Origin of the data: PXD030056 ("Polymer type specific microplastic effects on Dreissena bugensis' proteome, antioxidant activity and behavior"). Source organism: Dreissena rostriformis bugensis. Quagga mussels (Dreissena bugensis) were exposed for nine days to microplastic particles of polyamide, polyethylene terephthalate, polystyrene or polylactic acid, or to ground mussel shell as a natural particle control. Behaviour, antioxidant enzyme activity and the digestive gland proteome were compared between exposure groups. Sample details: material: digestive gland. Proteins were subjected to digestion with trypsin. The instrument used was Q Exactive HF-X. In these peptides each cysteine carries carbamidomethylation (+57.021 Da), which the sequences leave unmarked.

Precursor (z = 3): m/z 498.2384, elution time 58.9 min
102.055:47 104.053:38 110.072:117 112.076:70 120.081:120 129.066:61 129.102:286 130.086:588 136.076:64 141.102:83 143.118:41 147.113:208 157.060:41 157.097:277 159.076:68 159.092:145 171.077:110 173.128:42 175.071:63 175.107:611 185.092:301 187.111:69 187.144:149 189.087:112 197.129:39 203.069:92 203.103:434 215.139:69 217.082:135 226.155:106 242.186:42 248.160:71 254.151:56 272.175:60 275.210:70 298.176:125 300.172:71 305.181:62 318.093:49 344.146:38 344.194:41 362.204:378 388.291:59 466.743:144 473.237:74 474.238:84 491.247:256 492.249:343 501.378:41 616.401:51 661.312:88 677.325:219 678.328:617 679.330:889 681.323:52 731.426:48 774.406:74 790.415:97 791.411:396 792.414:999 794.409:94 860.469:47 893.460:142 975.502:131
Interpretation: TDSDVDEDDILKK
Conf.: high
Matched intensity: 17%; Bonds covered: 9 of 12; Protein: Drebrin-like protein (DPMN_098382, A0A9D4R6M6); Observed mass: 1491.693 Da; Order taken from the database: T1-D2, S3-V5
Fragment annotation: y1-NH3 (130.086), y1-H2O (129.102), y1 (147.113), b2 (217.082), y8 (975.502), a2 (189.087), y2 (275.210), y3 (388.291), y5 (616.401), y6 (731.426), imm E (102.055), y7 (860.469), y4 (501.378)
Probably mixed in: TTLWEGGTK, charge 2, m/z 496.76; its peaks: b2 (203.103), y2 (248.160), y3 (305.181), y4 (362.204), y5 (491.247), y6 (677.325)